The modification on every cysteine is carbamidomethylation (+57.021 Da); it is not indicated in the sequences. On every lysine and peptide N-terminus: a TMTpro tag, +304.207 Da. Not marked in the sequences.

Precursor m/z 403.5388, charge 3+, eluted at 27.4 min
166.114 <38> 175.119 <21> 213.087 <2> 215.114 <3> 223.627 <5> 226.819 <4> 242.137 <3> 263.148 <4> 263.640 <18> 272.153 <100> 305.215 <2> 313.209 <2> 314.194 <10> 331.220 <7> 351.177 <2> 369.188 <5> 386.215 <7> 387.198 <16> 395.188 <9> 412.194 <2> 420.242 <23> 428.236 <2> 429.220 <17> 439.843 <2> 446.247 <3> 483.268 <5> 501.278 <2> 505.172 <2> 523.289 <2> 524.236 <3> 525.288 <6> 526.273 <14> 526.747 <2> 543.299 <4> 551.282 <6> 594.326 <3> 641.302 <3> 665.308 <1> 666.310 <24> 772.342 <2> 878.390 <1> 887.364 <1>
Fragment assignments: 175.119: y1, 331.220: y2, 166.114: y2(2+), 446.247: y3, 223.627: y3(2+), 543.299: y4, 272.153: y4(2+), 395.188: y6(2+), 420.242: b1, 551.282: b2, 666.310: b3, 878.390: b5, 313.209: y2-H2O, 314.194: y2-NH3, 428.236: y3-H2O, 429.220: y3-NH3, 215.114: y3-NH3(2+), 525.288: y4-H2O, 526.273: y4-NH3, 263.148: y4-H2O(2+), 263.640: y4-NH3(2+), 641.302: y5-NH3, 772.342: y6-NH3, 523.289: a2, 213.087: internal DP, 369.188: internal PDR, 305.215: cleaved tag
Potential peptides:
  DMDPDRR, probability 0.99
Modified residues: only the fixed ones | Precursor mass error: +0.5 ppm | Intensity explained: 86% | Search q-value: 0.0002 | Source protein: DNA-directed RNA polymerase subunit beta (rpoB, Q6MJ09) | Position in protein: 54-60 | Measured neutral mass: 1207.595 Da | Order not fixed by the main ion series: none

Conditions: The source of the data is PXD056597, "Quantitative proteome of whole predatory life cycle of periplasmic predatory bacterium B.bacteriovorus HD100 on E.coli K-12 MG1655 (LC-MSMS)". Derived from Bdellovibrio bacteriovorus HD100. Sample details: strain: HD100 and K-12 MG1655; material: cell pellet; genotype: wild type; medium: Ca/HEPES buffer. enzyme=trypsin. The spectra were recorded on Orbitrap Fusion Lumos.